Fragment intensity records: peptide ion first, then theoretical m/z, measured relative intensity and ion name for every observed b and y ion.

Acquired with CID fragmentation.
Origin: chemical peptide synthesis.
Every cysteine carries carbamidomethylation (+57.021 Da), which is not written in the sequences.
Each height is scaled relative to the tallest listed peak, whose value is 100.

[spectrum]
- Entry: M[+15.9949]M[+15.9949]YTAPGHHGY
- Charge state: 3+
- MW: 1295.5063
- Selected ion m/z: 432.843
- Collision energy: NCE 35
182.081 = 2 y1
188.584 = 1 y3^2
239.103 = 3 y2
257.114 = 2 y4^2
295.078 = 3 b2
334.151 = 100 y6^2
369.670 = 6 y7^2
376.162 = 3 y3
420.193 = 13 y8^2
458.141 = 2 b3
461.183 = 1 b8^2
501.725 = 18 y9^2
513.220 = 3 y4
529.713 = 5 b9^2
558.224 = 4 b10^2
559.189 = 13 b4
570.242 = 9 y5
575.243 = 4 y10^2
630.226 = 13 b5
667.295 = 27 y6
727.279 = 1 b6
738.332 = 1 y7
784.300 = 1 b7
839.379 = 1 y8
921.359 = 1 b8
1002.443 = 1 y9

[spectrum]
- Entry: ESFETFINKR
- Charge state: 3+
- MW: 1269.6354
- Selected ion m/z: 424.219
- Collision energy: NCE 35
175.119 = 12 y1
209.132 = 4 y3^2
217.082 = 1 b2
265.674 = 9 y4^2
303.214 = 4 y2
339.208 = 26 y5^2
364.150 = 5 b3
389.732 = 100 y6^2
454.253 = 61 y7^2
493.193 = 4 b4
527.788 = 22 y8^2
530.341 = 14 y4
548.769 = 7 b9^2
571.304 = 16 y9^2
594.241 = 92 b5
677.409 = 5 y5
741.309 = 1 b6
778.457 = 1 y6
907.500 = 1 y7

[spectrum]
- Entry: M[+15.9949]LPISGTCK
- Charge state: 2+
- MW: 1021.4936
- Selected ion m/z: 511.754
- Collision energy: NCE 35
147.113 = 1 y1
233.110 = 39 y4^2
261.127 = 20 b2
276.626 = 1 y5^2
307.143 = 1 y2
333.168 = 1 y6^2
358.180 = 1 b3
381.694 = 10 y7^2
408.191 = 1 y3
438.236 = 1 y8^2
465.213 = 4 y4
471.264 = 3 b4
552.245 = 6 y5
558.296 = 1 b5
615.317 = 1 b6
665.329 = 2 y6
716.365 = 1 b7
762.381 = 100 y7
875.466 = 1 y8
876.395 = 1 b8

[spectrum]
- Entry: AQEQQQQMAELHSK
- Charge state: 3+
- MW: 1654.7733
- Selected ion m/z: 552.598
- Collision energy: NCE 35
186.106 = 1 y3^2
200.103 = 6 b2
234.145 = 1 y2
242.648 = 1 y4^2
307.169 = 1 y5^2
329.146 = 2 b3
342.687 = 1 y6^2
371.204 = 1 y3
408.208 = 1 y7^2
457.204 = 1 b4
472.237 = 2 y8^2
484.288 = 2 y4
536.266 = 3 y9^2
585.263 = 2 b5
600.296 = 5 y10^2
613.330 = 3 y5
664.325 = 13 y11^2
684.367 = 8 y6
711.825 = 3 b12^2
713.321 = 1 b6
728.846 = 100 y12^2
755.341 = 1 b13^2
792.875 = 1 y13^2
815.408 = 5 y7
841.380 = 2 b7
943.467 = 1 y8
972.420 = 1 b8
1043.458 = 1 b9
1071.525 = 1 y9
1172.500 = 1 b10
1199.584 = 1 y10
1285.584 = 1 b11
1422.643 = 1 b12

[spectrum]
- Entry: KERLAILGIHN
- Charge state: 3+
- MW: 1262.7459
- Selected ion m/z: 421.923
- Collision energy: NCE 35
129.576 = 1 b2^2
133.061 = 13 y1
220.616 = 2 y4^2
258.145 = 1 b2
264.169 = 1 b4^2
270.120 = 18 y2
277.158 = 28 y5^2
299.687 = 5 b5^2
333.700 = 22 y6^2
356.229 = 43 b6^2
369.219 = 1 y7^2
383.204 = 6 y3
412.771 = 37 b7^2
414.246 = 2 b3
440.225 = 72 y4
441.282 = 22 b8^2
497.824 = 47 b9^2
503.811 = 7 y9^2
527.330 = 4 b4
553.309 = 62 y5
566.353 = 100 b10^2
568.333 = 78 y10^2
598.367 = 4 b5
666.393 = 7 y6
711.451 = 11 b6
737.430 = 2 y7
824.535 = 1 b7
850.515 = 1 y8
881.557 = 2 b8
994.641 = 2 b9

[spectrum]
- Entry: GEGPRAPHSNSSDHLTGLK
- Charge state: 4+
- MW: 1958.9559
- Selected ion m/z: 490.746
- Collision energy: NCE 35
147.113 = 4 y1
159.113 = 5 y3^2
187.071 = 7 b2
223.475 = 2 y6^3
244.093 = 4 b3
249.127 = 4 b5^2
260.197 = 5 y2
266.179 = 2 y5^2
268.137 = 6 b8^3
297.147 = 3 b9^3
317.218 = 7 y3
333.172 = 5 b7^2
334.708 = 26 y6^2
341.146 = 5 b4
364.172 = 3 b11^3
386.863 = 3 y11^3
392.222 = 9 y7^2
393.183 = 9 b12^3
401.701 = 39 b8^2
418.266 = 45 y4
431.525 = 8 b13^3
432.549 = 7 y12^3
435.738 = 10 y8^2
445.217 = 26 b9^2
477.212 = 100 b14^3
479.254 = 57 y9^2
497.247 = 3 b5
502.239 = 5 b10^2
531.350 = 37 y5
536.275 = 14 y10^2
540.613 = 10 y15^3
545.755 = 7 b11^2
548.589 = 17 b16^3
568.284 = 60 b6
572.964 = 20 y16^3
579.791 = 70 y11^2
589.271 = 9 b12^2
591.971 = 95 y17^3
605.291 = 39 b18^3
634.985 = 14 y18^3
646.784 = 54 b13^2
648.321 = 19 y12^2
665.337 = 7 b7
668.409 = 8 y6
696.847 = 6 y13^2
715.314 = 23 b14^2
732.365 = 2 y14^2
771.856 = 2 b15^2
783.436 = 2 y7
802.395 = 3 b8
810.416 = 2 y15^2
822.380 = 1 b16^2
850.890 = 5 b17^2
858.942 = 1 y16^2
870.468 = 2 y8
887.453 = 1 y17^2
889.427 = 1 b9
907.432 = 1 b18^2
957.500 = 1 y9
1003.470 = 1 b10
1071.543 = 1 y10

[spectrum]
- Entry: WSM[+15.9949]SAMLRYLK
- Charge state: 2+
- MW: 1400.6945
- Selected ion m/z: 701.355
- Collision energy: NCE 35
260.197 = 4 y2
274.119 = 2 b2
412.247 = 1 y6^2
421.154 = 3 b3
423.260 = 6 y3
490.228 = 4 b8^2
491.281 = 2 y8^2
508.186 = 1 b4
564.799 = 21 y9^2
571.760 = 7 b9^2
579.223 = 13 b5
579.361 = 13 y4
608.315 = 22 y10^2
628.302 = 15 b10^2
692.445 = 100 y5
710.264 = 2 b6
823.348 = 21 b7
823.486 = 21 y6
894.523 = 9 y7
979.449 = 10 b8
981.555 = 14 y8
1128.590 = 7 y9
1142.512 = 9 b9
1215.622 = 4 y10
1255.596 = 17 b10

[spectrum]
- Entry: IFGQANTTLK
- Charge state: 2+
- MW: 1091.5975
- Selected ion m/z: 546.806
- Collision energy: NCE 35
261.160 = 36 b2
288.671 = 1 y5^2
318.181 = 5 b3
324.190 = 1 y6^2
361.245 = 5 y3
388.219 = 1 y7^2
416.730 = 4 y8^2
446.240 = 9 b4
462.292 = 5 y4
490.264 = 36 y9^2
517.277 = 5 b5
576.335 = 14 y5
631.320 = 2 b6
647.372 = 34 y6
732.367 = 1 b7
775.431 = 9 y7
832.452 = 100 y8
833.415 = 46 b8
946.499 = 3 b9
979.521 = 14 y9

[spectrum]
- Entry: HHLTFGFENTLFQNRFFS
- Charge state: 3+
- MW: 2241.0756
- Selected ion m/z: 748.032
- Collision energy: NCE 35
245.132 = 2 b4^2
253.118 = 17 y2
275.125 = 3 b2
347.177 = 1 b6^2
388.209 = 2 b3
400.187 = 7 y3
420.711 = 4 b7^2
473.233 = 10 y7^2
485.233 = 8 b8^2
489.257 = 3 b4
542.254 = 8 b9^2
556.288 = 11 y4
580.298 = 9 y9^2
592.778 = 29 b10^2
636.325 = 9 b5
637.320 = 5 y10^2
649.320 = 68 b11^2
670.331 = 28 y5
693.347 = 14 b6
701.841 = 15 y11^2
722.854 = 65 b12^2
775.375 = 2 y12^2
786.883 = 47 b13^2
798.389 = 24 y6
803.886 = 2 y13^2
840.415 = 8 b7
843.905 = 20 b14^2
921.955 = 100 b15^2
927.944 = 8 y15^2
945.458 = 52 y7
969.458 = 6 b8
984.486 = 5 y16^2
1053.016 = 1 y17^2
1058.542 = 9 y8
1069.024 = 7 b17^2
1083.501 = 5 b9
1159.589 = 3 y9
1184.548 = 5 b10
1273.632 = 1 y10
1297.632 = 4 b11
1444.701 = 1 b12

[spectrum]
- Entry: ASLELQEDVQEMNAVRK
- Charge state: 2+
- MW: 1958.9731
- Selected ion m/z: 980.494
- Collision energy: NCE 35
303.214 = 7 y2
401.203 = 9 b4
402.282 = 7 y3
473.319 = 13 y4
488.256 = 1 y8^2
514.287 = 10 b5
587.362 = 25 y5
595.303 = 2 y10^2
642.346 = 10 b6
659.825 = 2 y11^2
718.403 = 52 y6
723.854 = 8 y12^2
771.388 = 15 b7
780.396 = 61 y13^2
844.917 = 27 y14^2
847.445 = 74 y7
886.415 = 26 b8
901.459 = 31 y15^2
907.441 = 9 b16^2
944.975 = 14 y16^2
975.504 = 2 y8
985.484 = 9 b9
1074.572 = 100 y9
1113.542 = 8 b10
1189.599 = 70 y10
1242.585 = 16 b11
1318.642 = 97 y11
1373.625 = 8 b12
1446.701 = 58 y12
1487.668 = 4 b13
1558.705 = 9 b14
1559.785 = 26 y13
1657.774 = 6 b15
1688.827 = 5 y14
1801.911 = 1 y15
1813.875 = 3 b16
1888.943 = 1 y16

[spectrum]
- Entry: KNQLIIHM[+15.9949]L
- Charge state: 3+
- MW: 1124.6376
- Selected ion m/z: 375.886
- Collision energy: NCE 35
122.076 = 1 b2^2
132.102 = 3 y1
186.106 = 1 b3^2
242.648 = 10 b4^2
243.145 = 10 b2
265.144 = 8 y4^2
279.137 = 1 y2
299.190 = 45 b5^2
321.686 = 8 y5^2
355.732 = 5 b6^2
371.204 = 1 b3
378.228 = 1 y6^2
416.196 = 5 y3
424.261 = 2 b7^2
442.257 = 1 y7^2
484.288 = 65 b4
497.779 = 11 b8^2
529.280 = 100 y4
597.372 = 5 b5
642.364 = 14 y5
710.456 = 1 b6
755.448 = 1 y6

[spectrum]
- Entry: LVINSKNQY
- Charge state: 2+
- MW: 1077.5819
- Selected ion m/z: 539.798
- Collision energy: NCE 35
182.081 = 8 y1
213.160 = 52 b2
310.140 = 2 y2
320.158 = 1 y5^2
326.244 = 14 b3
328.211 = 1 b6^2
377.180 = 1 y6^2
385.232 = 2 b7^2
433.722 = 61 y7^2
440.287 = 22 b4
449.261 = 37 b8^2
483.256 = 3 y8^2
527.319 = 5 b5
552.278 = 11 y4
639.310 = 26 y5
655.414 = 4 b6
753.353 = 57 y6
769.457 = 7 b7
866.437 = 100 y7
897.515 = 18 b8
965.505 = 2 y8